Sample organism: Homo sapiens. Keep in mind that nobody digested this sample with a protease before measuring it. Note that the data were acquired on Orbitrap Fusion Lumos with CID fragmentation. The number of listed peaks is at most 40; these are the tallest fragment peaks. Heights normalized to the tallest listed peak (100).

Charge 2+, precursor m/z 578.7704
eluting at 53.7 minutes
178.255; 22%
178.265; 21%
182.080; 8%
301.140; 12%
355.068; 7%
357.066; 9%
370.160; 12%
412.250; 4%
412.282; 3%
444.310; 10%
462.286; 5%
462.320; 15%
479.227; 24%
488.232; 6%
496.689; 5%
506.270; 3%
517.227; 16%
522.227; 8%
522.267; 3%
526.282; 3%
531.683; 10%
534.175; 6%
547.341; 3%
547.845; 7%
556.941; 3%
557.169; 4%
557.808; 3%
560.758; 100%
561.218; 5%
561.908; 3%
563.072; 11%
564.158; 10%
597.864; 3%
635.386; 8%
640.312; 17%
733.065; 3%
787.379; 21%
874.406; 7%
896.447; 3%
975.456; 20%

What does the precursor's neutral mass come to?
In daltons, 1155.526, from (m/z − 1.00728) × 2.

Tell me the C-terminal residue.
Tyrosine, i.e. Y.

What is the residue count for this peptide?
A total of 9 residues.

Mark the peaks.
m/z 182.080: y1 +Y
m/z 370.160: y3 +ST
m/z 517.227: y4 +F
m/z 640.312: b5
m/z 787.379: b6 +F
m/z 874.406: b7 +S
m/z 975.456: b8 +T
m/z 488.232: b8++
m/z 479.227: b8-H2O++

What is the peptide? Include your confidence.
HIM[+15.9949]EIFSTY (99%)